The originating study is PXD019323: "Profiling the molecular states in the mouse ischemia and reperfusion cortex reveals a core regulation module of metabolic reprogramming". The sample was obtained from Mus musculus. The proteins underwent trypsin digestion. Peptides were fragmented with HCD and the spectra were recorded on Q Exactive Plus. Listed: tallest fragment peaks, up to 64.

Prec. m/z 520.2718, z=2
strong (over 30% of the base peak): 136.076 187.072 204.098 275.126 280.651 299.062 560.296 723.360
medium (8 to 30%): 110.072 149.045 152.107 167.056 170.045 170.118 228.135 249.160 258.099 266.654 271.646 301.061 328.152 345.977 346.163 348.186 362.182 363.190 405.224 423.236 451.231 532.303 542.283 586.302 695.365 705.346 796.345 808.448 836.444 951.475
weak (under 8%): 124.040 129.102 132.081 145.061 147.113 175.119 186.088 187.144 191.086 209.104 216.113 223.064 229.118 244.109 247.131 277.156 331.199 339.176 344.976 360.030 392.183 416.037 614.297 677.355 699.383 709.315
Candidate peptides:
- HHAK[+86.0368]YLNA (0.90)
Theoretical neutral mass: 1038.5247 Da
Error: +4.2 ppm
Share of listed intensity explained: 64%
Bonds covered: 5 of 7
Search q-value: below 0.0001
Species: Mus musculus
Annotation:
110.072,imm(H)
136.076,imm(Y)
186.088,y2-H2O
187.072,y2-NH3
204.098,y2
209.104,internal HA
228.135,internal LN
247.131,a2
249.160,internal YL-CO
271.646,b4-H2O^2
275.126,b2
277.156,internal YL
280.651,b4^2
328.152,b3-H2O
339.176,y5-NH3^2
346.163,b3
362.182,b5^2
423.236,internal HAK[+86.0368]
532.303,a4
542.283,b4-H2O
560.296,b4
586.302,internal HAK[+86.0368]Y
677.355,y5-NH3
695.365,a5
705.346,b5-H2O
723.360,b5
808.448,a6
836.444,b6